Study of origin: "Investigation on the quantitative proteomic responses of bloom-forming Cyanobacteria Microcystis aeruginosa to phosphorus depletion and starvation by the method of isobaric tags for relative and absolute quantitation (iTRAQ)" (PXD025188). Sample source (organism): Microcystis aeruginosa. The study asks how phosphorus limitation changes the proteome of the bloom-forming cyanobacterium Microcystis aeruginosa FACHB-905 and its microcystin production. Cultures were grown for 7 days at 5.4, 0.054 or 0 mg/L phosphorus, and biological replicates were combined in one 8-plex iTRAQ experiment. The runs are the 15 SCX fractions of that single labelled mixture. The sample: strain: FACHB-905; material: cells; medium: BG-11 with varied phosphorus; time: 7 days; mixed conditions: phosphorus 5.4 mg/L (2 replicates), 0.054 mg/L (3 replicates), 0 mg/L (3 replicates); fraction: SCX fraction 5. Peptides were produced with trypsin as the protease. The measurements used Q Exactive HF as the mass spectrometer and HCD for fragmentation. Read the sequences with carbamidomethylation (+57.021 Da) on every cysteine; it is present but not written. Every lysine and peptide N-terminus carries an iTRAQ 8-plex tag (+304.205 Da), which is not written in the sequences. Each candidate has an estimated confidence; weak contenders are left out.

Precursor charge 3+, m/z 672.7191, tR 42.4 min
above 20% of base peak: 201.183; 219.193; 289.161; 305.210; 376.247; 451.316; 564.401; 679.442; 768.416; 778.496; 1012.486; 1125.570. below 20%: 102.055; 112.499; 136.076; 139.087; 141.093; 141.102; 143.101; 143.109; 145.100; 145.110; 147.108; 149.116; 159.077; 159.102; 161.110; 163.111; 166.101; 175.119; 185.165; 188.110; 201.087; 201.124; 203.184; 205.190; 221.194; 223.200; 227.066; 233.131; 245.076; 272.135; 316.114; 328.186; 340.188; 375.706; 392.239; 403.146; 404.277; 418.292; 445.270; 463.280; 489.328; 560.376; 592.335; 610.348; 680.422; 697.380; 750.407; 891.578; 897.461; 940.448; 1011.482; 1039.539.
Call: ASFSAEDLLVN[Deamidated]LK (prob. 0.98)
Mods: deamidation on N11; Error: -2.3 ppm; Cleavages seen: 11 of 12; Source protein: Large ribosomal subunit protein uL1 (rplA, B0JNQ5); Species: Microcystis aeruginosa; Measured neutral mass: 2015.135 Da
Annotation:
ion	m/z
imm E	102.055
SA internal	159.077
AE internal	201.087
ED-18 internal	227.066
ED internal	245.076
whole tag	305.210
AED internal	316.114
LVN[Deamidated] internal	328.186
b1	376.247
SAED internal	403.146
b2-18	445.270
y1	451.316
b2	463.280
y2	564.401
b3-18	592.335
b3	610.348
b4	697.380
b5-18	750.407
b5	768.416
y4	778.496
y5	891.578
b6	897.461
b7	1012.486
b8	1125.570